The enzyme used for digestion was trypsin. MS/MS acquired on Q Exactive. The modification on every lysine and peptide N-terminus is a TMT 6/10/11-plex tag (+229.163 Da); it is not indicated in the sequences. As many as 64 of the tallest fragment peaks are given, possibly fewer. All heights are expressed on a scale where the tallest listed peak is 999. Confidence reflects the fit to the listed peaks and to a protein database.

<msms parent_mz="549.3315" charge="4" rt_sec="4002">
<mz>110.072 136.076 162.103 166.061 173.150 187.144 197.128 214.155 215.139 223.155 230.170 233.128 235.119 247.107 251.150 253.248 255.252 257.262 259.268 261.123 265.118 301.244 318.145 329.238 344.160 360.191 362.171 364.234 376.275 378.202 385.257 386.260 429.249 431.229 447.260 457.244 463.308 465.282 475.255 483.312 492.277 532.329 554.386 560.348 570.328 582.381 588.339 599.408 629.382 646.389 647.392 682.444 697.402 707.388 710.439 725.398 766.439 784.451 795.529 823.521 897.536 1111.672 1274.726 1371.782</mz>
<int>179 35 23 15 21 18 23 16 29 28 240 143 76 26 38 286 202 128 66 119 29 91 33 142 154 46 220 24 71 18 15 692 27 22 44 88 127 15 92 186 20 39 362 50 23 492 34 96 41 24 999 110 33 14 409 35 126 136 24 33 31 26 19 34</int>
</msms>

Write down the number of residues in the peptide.
16 residues.

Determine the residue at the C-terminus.
K, that is, lysine.

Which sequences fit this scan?
VGPVQLPYTLLHPSSK (firm)

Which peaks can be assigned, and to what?
647.392 (y4) | 386.260 (b2) | 582.381 (b4) | 710.439 (b5) | 554.386 (a4) | 230.170 (cleaved tag) | 362.171 (int(PYT)) | 483.312 (b3) | 110.072 (imm. H) | 344.160 (int(PYT-H2O)) | 233.128 (int(PY-CO)) | 329.238 (b1) | 784.451 (y5) | 463.308 (y2) | 766.439 (y5-H2O) | 261.123 (int(PY)) | 682.444 (a5) | 475.255 (int(LPYT)) | 301.244 (a1) | 235.119 (int(HP)) | 376.275 (y1) | 360.191 (int(YTL-H2O)) | 629.382 (y4-H2O) | 532.329 (y3-H2O) | 251.150 (int(LH)) | 725.398 (int(PYTLLH)) | 136.076 (imm. Y) | 1371.782 (y10) | 588.339 (int(PYTLL)) | 823.521 (b6) | 897.536 (y6) | 215.139 (int(TL)) | 265.118 (int(YT)) | 223.155 (y2-H2O^2+) | 247.107 (int(YT-H2O)) | 1111.672 (y8) | 364.234 (int(LLH)) | 795.529 (a6) | 197.128 (int(PV)) | 1274.726 (y9) | 378.202 (int(YTL)) | 187.144 (int(TL-CO)) | 465.282 (int(TLLH))

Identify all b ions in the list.
b1, b2, b3, b4, b5 and b6.